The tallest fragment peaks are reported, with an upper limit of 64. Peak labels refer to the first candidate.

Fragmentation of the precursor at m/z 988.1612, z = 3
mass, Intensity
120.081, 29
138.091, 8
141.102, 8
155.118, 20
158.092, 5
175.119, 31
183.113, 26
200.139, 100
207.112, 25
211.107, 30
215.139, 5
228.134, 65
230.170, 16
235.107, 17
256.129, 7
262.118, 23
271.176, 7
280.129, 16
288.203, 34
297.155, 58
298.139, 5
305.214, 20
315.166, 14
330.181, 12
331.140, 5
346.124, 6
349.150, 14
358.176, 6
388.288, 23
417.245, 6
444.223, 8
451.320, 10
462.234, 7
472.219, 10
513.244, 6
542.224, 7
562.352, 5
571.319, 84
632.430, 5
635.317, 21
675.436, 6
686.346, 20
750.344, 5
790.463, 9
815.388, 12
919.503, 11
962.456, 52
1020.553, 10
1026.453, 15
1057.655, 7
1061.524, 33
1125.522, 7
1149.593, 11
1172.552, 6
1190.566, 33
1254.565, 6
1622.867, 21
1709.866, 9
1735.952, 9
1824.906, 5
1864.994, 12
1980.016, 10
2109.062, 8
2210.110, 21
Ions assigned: 120.08 = imm(F), 158.09 = y1-NH3, 175.12 = y1, 200.14 = a2, 211.11 = b2-NH3, 228.13 = b2, 271.18 = y2-NH3, 288.20 = y2, 297.16 = b3-H2O, 298.14 = b3-NH3, 305.21 = intact tag, 315.17 = b3, 331.14 = SFN-H2O internal, 346.12 = TED internal, 349.15 = SFN internal, 417.25 = y3, 444.22 = b4-H2O, 462.23 = b4, 571.32 = y5-CH4SO, 635.32 = y5, 675.44 = ELK[TMTpro] internal, 686.35 = y6-CH4SO, 750.34 = y6, 790.46 = DELK[TMTpro] internal, 815.39 = y7-CH4SO, 962.46 = y8-CH4SO, 1026.45 = y8, 1061.52 = y9-CH4SO, 1125.52 = y9, 1190.57 = y10-CH4SO, 1254.57 = y10, 1622.87 = y11-CH4SO, 1735.95 = y12-CH4SO, 1864.99 = y13-CH4SO, 1980.02 = y14-CH4SO, 2109.06 = y15-CH4SO, 2210.11 = y16-CH4SO
Proposed peptide: NLSFNITEDELK[TMTpro]EVFEDAM[Oxidation]EIR
Confidence: 0.99
Elemental formula: C123[13C]7H205N29[15N]2O45S
Calculated mass: 2961.4602 Da
Mass error: +0.5 ppm
Bonds covered: 11 of 21
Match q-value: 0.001
From protein: Nucleolin (Ncl, P09405)
Residues: 401-422
Species: Mus musculus
Order not fixed by the main ion series: N1-L2, N5-K12, F15-E16, A18-M19

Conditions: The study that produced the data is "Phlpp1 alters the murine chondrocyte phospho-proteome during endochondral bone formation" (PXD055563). Sample species: Mus musculus. For digestion, trypsin was used. MS instrument: Orbitrap Fusion Lumos.